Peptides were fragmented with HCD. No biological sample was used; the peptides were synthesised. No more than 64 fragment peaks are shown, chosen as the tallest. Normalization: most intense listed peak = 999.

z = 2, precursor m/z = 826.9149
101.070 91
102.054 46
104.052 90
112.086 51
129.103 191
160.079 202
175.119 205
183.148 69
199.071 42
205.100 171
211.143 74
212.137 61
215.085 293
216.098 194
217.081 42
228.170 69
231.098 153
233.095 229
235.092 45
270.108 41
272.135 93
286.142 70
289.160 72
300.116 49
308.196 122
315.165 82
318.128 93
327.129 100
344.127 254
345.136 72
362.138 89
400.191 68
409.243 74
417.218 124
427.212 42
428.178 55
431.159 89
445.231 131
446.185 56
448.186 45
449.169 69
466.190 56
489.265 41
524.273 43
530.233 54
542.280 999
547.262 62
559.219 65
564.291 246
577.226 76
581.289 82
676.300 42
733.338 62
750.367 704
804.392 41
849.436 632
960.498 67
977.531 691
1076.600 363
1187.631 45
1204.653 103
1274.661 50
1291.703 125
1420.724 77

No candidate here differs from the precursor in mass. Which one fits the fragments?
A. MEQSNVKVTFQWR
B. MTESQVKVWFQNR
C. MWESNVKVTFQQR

Choose B, MTESQVKVWFQNR. Matched fragment ions of the b and y series: 2 for A, 18 for B and 2 for C.

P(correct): 99%
Matched peaks:
750.367,y(5)
977.531,y(7)
849.436,y(6)
1076.600,y(8)
215.085,b(2)-H2O
344.127,b(3)-H2O
564.291,y(4)
233.095,b(2)
175.119,y(1)
216.098,int SQ
205.100,a(2)
231.098,int TE
1291.703,y(10)
417.218,y(3)
1204.653,y(9)
272.135,y(2)-NH3
318.128,int TES
101.070,immonium Q
104.052,immonium M
362.138,b(3)
431.159,b(4)-H2O
315.165,int SQV
1420.724,y(11)
577.226,b(5)
289.160,y(2)
449.169,b(4)
228.170,int VK
400.191,y(3)-NH3
960.498,y(7)-NH3
559.219,b(5)-H2O
547.262,y(4)-NH3
733.338,y(5)-NH3
446.185,int TESQ
112.086,immonium R-NH3
1274.661,y(10)-NH3
300.116,int TES-H2O
102.054,immonium E
1187.631,y(9)-NH3
199.071,int ES-H2O
676.300,b(6)
217.081,int ES
804.392,b(7)
489.265,y(7) 2+